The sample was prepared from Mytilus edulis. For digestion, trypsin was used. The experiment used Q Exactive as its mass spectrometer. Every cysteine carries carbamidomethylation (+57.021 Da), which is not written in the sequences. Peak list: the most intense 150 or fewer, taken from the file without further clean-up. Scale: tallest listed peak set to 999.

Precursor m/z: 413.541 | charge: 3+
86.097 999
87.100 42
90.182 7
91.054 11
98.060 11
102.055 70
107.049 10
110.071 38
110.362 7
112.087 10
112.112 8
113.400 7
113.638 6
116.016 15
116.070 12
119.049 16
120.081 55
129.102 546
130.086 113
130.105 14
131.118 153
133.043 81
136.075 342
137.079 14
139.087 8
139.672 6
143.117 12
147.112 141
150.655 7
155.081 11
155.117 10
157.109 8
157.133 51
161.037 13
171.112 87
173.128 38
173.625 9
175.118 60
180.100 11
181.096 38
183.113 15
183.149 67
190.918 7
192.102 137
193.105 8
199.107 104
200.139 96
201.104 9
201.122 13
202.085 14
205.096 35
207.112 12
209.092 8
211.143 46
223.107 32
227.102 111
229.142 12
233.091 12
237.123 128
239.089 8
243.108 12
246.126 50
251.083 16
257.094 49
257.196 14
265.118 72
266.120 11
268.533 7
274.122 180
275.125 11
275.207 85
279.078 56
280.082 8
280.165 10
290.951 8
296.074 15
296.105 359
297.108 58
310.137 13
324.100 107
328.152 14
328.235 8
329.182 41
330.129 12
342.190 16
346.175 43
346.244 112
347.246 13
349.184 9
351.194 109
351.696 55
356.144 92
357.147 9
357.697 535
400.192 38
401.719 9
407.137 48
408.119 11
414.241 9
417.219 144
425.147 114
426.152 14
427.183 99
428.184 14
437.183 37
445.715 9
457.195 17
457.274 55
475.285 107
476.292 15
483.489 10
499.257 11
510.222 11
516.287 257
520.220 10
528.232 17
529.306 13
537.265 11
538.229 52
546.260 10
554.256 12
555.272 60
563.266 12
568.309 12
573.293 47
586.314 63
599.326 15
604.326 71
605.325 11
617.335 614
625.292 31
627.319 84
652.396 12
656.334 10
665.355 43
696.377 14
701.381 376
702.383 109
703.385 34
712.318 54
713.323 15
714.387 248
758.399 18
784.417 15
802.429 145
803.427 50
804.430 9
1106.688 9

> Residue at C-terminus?
Lysine, i.e. K.

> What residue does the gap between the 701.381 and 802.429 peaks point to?
Between the peaks lies a gap of 101.048, matching threonine (T), for which the residue mass is 101.048.

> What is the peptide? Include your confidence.
ICYTPEEAKK, firm

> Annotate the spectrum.
| m/z | ion |
|---|---|
| 86.097 | imm L/I |
| 129.102 | y1-H2O |
| 701.381 | y6 |
| 136.075 | imm Y |
| 274.122 | b2 |
| 802.429 | y7 |
| 147.112 | y1 |
| 425.147 | int(CYT) |
| 130.086 | y1-NH3 |
| 346.244 | y3 |
| 702.383 | y6 isotope |
| 351.194 | y6²⁺ |
| 475.285 | y4 |
| 427.183 | int(PEEA) |
| 356.144 | int(PEE) |
| 275.207 | y2 |
| 133.043 | imm C(cam) |
| 604.326 | y5 |
| 102.055 | imm E |
| 586.314 | y5-H2O |
| 555.272 | int(PEEAK) |
| 351.696 | y6²⁺ isotope |
| 457.274 | y4-H2O |
| 538.229 | b4 |
| 246.126 | a2 |
| 803.427 | y7 isotope |
| 407.137 | int(CYT-H2O) |
| 87.100 | imm L/I isotope |
| 329.182 | int(EAK) |
| 437.183 | b3 |
| 703.385 | y6 2nd isotope |
| 457.195 | int(TPEE) |
| 342.190 | y6-H2O²⁺ |
| 784.417 | y7-H2O |
| 476.292 | y4 isotope |
| 426.152 | int(CYT) isotope |
| 257.196 | y2-H2O |
| 428.184 | int(PEEA) isotope |
| 137.079 | imm Y isotope |
| 130.105 | y1-H2O isotope |
| 328.152 | int(TPE) |
| 310.137 | int(TPE-H2O) |
| 347.246 | y3 isotope |
| 330.129 | int(EEA) |
| 229.142 | y4-H2O²⁺ |
| 563.266 | y9²⁺ |
| 554.256 | y9-H2O²⁺ |
| 275.125 | b2 isotope |
| 605.325 | y5 isotope |
| 520.220 | b4-H2O |
| 357.147 | int(PEE) isotope |
| 173.625 | y3²⁺ |
| 401.719 | y7²⁺ |
| 804.430 | y7 2nd isotope |
| 328.235 | y3-H2O |

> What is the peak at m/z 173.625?
What appears at m/z 173.625 is y3²⁺, namely the last 3 residues (AKK), charge 2+.

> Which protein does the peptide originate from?
LSC2 (MEDL_37674, A0A8S3T1M2), residues 111 to 120; it is shared, with other genes numbering 1.

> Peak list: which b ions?
b2, b3 and b4.